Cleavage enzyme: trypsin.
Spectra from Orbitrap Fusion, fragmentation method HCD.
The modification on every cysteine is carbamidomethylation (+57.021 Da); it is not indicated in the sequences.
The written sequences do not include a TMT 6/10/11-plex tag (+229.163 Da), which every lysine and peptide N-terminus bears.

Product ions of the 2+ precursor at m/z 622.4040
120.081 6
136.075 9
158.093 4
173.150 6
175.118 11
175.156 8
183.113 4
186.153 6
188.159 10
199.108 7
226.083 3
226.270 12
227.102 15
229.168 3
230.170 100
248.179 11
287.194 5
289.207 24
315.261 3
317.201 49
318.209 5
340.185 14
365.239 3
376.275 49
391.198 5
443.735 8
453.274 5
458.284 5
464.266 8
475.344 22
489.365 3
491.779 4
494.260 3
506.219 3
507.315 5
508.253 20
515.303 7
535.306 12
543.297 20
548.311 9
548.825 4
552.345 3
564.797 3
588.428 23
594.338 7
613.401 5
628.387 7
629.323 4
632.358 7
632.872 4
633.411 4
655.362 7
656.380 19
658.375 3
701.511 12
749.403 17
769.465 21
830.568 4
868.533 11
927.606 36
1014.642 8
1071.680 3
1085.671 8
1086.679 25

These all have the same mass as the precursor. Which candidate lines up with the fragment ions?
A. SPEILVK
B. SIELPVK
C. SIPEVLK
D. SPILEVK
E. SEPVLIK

Result: A, SPEILVK. Matched ions (b and y): 10 for A, 6 for B, 7 for C, 7 for D and 7 for E.

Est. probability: 99%
Explained peaks:
376.275: y1
475.344: y2
588.428: y3
701.511: y4
927.606: y6
317.201: b1
543.297: b3
656.380: b4
769.465: b5
868.533: b6
289.207: a1
515.303: a3
628.387: a4
613.401: parent-H2O++
199.108: internal PE-CO
227.102: internal PE
340.185: internal PEI
230.170: intact tag